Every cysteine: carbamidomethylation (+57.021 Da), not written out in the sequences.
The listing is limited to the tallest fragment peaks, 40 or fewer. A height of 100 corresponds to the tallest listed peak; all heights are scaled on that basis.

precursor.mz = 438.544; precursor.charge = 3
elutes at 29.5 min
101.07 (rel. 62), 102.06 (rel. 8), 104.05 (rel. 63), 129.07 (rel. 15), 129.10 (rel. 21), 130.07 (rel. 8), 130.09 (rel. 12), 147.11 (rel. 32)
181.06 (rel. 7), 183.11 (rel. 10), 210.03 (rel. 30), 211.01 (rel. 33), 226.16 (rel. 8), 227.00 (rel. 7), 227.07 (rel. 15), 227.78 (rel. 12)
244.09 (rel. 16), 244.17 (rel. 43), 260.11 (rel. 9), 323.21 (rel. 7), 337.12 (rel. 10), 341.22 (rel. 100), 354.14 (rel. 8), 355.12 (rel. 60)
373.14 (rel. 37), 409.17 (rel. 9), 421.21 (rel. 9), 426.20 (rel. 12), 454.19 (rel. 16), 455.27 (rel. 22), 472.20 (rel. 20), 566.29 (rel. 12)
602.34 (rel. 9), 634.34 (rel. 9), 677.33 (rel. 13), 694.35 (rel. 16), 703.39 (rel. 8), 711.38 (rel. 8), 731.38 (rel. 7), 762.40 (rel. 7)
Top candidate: EDQVMQQNPPK
Probability correct: 99%
Formula: C54H88N16O20S; Matched intensity: 72%; Bond coverage: 7 of 10; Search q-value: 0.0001; Neutral mass: 1312.610 Da
Fragment matches:
  341.22 y3
  104.05 imm M
  101.07 imm Q
  355.12 b3-18
  244.17 y2
  373.14 b3
  147.11 y1
  455.27 y4
  129.10 y1-18
  472.20 b4
  244.09 int. DQ
  454.19 b4-18
  694.35 y6-17
  227.07 b2-18
  566.29 y5-17
  130.09 y1-17
  260.11 int. MQ
  711.38 y6
  226.16 y2-18
  102.06 a1
  323.21 y3-18

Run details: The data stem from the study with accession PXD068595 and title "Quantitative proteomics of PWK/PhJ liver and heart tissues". The sample under study is from Mus musculus. Recorded for this sample: strain: PWK/PhJ; material: heart. Proteins were digested with trypsin. Spectra from Orbitrap Exploris 480, fragmentation method HCD.